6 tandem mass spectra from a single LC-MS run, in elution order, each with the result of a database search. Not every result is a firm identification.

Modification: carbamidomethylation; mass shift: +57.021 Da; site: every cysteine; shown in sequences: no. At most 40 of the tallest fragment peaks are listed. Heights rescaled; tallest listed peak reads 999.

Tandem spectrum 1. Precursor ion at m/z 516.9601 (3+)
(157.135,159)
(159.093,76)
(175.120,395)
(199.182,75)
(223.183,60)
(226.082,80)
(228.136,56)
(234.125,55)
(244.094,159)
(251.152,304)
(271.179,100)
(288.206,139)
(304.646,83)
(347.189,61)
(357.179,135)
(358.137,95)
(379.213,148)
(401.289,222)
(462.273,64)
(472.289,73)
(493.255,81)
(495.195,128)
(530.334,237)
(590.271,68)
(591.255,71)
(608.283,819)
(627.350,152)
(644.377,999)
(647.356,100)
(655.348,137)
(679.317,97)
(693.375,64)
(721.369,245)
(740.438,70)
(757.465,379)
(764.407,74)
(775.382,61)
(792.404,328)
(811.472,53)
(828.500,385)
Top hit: LHQNDIAINELIR
Assignment confidence: confident, 99%
Molecular formula: C67H113N21O21
Calculated mass: 1547.8420 Da
Error: +10.6 ppm
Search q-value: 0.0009
Fragment annotation: 175.12 y1; 226.08 internal-NE-H2O; 228.14 internal-IN; 244.09 internal-NE; 251.15 b2; 271.18 y2-NH3; 288.21 y2; 304.65 b5++; 357.18 internal-INE; 358.14 internal-QND; 379.21 b3; 401.29 y3; 493.26 b4; 495.20 internal-HQND; 530.33 y4; 590.27 b5-H2O; 591.26 b5-NH3; 608.28 b5; 627.35 y5-NH3; 644.38 y5; 693.38 a6; 721.37 b6; 740.44 y6-NH3; 757.47 y6; 764.41 a7; 775.38 b7-NH3; 792.40 b7; 811.47 y7-NH3; 828.50 y7

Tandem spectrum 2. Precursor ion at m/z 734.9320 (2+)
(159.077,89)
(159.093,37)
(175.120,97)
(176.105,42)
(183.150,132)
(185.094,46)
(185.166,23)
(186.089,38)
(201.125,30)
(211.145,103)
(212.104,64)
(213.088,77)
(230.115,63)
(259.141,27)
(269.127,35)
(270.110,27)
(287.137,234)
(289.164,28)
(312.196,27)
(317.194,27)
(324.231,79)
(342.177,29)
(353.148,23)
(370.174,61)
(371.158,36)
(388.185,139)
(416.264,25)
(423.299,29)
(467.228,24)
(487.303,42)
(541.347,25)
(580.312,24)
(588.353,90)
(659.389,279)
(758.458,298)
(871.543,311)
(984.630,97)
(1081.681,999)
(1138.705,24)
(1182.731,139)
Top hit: TGQTPILVATAVAAR
Assignment confidence: confident, 99%
Molecular formula: C64H113N19O20
Calculated mass: 1467.8409 Da
Error: +5.8 ppm
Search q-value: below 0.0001
Fragment annotation: 159.08 b2; 175.12 y1; 183.15 internal-PI-CO; 186.09 internal-GQ; 211.15 internal-PI; 212.10 internal-QT-H2O; 230.12 internal-QT; 259.14 a3; 269.13 b3-H2O; 270.11 b3-NH3; 287.14 b3; 312.20 internal-TPI; 317.19 y3; 324.23 internal-PIL; 370.17 b4-H2O; 371.16 b4-NH3; 388.19 b4; 416.26 y4; 423.30 internal-PILV; 467.23 b5-H2O; 487.30 y5; 541.35 y11++; 580.31 b6-H2O; 588.35 y6; 659.39 y7; 758.46 y8; 871.54 y9; 984.63 y10; 1081.68 y11; 1182.73 y12

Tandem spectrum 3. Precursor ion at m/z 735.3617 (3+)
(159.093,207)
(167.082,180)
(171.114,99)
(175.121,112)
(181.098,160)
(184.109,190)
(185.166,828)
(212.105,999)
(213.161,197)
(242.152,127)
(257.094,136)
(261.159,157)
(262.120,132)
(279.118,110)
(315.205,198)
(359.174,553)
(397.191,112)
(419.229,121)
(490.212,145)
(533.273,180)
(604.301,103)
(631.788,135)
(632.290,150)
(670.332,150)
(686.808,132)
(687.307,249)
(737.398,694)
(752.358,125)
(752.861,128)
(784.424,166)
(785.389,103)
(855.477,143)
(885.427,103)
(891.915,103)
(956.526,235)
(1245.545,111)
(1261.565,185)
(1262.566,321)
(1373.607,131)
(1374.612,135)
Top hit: VIPNFMLQGGDFTNHNGTGGK
Assignment confidence: fairly confident, 90%
Molecular formula: C96H146N28O30S
Calculated mass: 2203.0480 Da
Error: +6.9 ppm
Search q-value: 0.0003
Fragment annotation: 185.17 a2; 213.16 b2; 261.16 y3; 359.17 internal-PNF; 419.23 y5; 533.27 y6; 632.29 y18+++; 670.33 y7; 686.81 y14-NH3++; 885.43 y9; 1261.57 y13

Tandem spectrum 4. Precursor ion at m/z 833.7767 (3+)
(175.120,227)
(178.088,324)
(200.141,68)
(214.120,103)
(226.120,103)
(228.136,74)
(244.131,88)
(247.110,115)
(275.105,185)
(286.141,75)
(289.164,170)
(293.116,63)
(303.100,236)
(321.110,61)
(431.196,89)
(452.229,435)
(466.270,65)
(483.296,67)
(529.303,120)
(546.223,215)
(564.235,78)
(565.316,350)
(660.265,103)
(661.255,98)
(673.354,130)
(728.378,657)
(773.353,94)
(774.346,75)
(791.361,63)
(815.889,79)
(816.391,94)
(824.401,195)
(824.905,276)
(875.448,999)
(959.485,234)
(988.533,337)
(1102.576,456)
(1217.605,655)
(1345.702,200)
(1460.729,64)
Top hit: GVVNIVPGFGEDAGVALTHHPDVAK
Assignment confidence: tentative, 60%
Fragment annotation: 200.14 y2-H2O; 466.27 b5-NH3; 483.30 b5; 529.30 y5; 959.49 y19++

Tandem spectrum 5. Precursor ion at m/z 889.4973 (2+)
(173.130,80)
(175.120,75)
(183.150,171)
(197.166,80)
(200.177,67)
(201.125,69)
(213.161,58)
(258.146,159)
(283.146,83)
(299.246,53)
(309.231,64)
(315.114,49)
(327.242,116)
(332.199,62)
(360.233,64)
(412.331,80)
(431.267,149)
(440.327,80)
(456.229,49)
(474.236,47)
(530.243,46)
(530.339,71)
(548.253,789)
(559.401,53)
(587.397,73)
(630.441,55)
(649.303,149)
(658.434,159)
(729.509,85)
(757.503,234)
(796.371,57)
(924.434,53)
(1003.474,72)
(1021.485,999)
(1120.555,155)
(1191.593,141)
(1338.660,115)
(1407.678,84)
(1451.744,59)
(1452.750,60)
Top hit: KVVLFAVPGAFTPGCSK
Assignment confidence: fairly confident, 90%
Molecular formula: C83H132N20O21S
Calculated mass: 1776.9597 Da
Error: +11.5 ppm
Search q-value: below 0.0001
Fragment annotation: 200.18 a2; 213.16 internal-VL; 299.25 a3; 309.23 b3-H2O; 315.11 internal-PGC; 327.24 b3; 332.20 internal-LFA; 360.23 internal-VLF; 412.33 a4; 431.27 internal-VLFA; 440.33 b4; 474.24 internal-PGAFT; 530.24 y5-H2O; 548.25 y5; 559.40 a5; 587.40 b5; 630.44 a6; 649.30 y6; 658.43 b6; 729.51 a7; 757.50 b7; 796.37 y7; 924.43 y9; 1003.47 y10-H2O; 1021.49 y10; 1120.56 y11; 1191.59 y12; 1338.66 y13; 1451.74 y14; 1452.75 y14 iso1

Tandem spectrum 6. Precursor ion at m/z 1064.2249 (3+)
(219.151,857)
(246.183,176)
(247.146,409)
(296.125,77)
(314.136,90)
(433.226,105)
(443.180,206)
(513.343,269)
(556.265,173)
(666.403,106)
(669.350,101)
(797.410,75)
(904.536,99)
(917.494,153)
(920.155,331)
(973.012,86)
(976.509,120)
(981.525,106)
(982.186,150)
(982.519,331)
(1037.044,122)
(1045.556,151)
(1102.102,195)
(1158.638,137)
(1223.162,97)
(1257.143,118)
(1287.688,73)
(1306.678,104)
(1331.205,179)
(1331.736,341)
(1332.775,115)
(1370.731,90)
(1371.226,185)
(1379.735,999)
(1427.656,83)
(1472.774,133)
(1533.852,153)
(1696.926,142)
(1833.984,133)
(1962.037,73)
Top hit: FVWPSEELLQQHYSDLASRPFFPGLVK
Assignment confidence: confident, 99%
Molecular formula: C152H220N36O40
Calculated mass: 3189.6288 Da
Error: +7.6 ppm
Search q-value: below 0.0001
Fragment annotation: 219.15 a2; 246.18 y2; 247.15 b2; 296.13 internal-PSE-H2O; 314.14 internal-PSE; 433.23 b3; 443.18 internal-PSEE; 513.34 y5; 556.27 internal-PSEEL; 666.40 y12++; 669.35 internal-PSEELL; 904.54 y8; 917.49 y16++; 920.16 y24+++; 973.01 y17-NH3++; 981.53 y17++; 982.19 y25+++; 982.52 y25+++ iso1; 1037.04 y18-NH3++; 1045.56 y18++; 1102.10 y19++; 1158.64 y20++; 1223.16 y21++; 1257.14 b21-H2O++; 1287.69 y22++; 1331.21 y23++; 1370.73 y24-H2O++; 1371.23 y24-NH3++; 1379.74 y24++; 1472.77 y25++; 1533.85 y14; 1696.93 y15; 1833.98 y16; 1962.04 y17

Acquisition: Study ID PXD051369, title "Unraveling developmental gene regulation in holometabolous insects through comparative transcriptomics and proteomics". Sample origin: Bombyx mori. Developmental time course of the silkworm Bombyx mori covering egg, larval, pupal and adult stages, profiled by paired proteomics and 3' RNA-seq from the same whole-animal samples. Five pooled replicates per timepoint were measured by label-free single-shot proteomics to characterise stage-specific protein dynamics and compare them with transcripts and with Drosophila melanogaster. Recorded for this sample: material: whole animal; time: egg, freshly laid (white); stage: egg. The proteins were cleaved with trypsin. For these measurements the instrument was Orbitrap Exploris 480 and fragmentation was done by HCD.